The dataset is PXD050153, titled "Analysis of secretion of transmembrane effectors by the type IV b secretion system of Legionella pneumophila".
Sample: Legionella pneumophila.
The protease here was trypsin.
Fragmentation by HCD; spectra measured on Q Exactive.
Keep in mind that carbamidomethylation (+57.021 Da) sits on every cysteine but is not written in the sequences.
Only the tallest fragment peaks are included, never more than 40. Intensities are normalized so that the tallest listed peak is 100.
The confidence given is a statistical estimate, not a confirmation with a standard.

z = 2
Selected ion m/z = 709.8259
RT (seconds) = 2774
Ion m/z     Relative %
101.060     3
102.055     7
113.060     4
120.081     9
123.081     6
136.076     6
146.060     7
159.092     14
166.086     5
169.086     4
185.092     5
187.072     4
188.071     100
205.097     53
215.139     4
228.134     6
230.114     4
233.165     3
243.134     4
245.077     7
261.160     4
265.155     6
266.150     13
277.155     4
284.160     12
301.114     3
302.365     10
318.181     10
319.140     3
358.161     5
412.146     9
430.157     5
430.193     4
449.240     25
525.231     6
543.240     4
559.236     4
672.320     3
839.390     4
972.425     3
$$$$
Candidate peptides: {"ENGEISNLDEIW": 0.75, "ENGELSNLDEIW": 0.20}
Leucine and isoleucine cannot be told apart here.
Precursor neutral mass: 1417.637 Da
Fragment ions for the leading candidate: [(205.097, "y1"), (318.181, "y2"), (301.114, "b3"), (430.157, "b4"), (543.240, "b5"), (972.425, "b9"), (412.146, "b4-H2O"), (525.231, "b5-H2O"), (839.390, "b8-H2O"), (102.055, "a1"), (358.161, "LDE internal"), (430.193, "SNLD internal"), (159.092, "imm W")]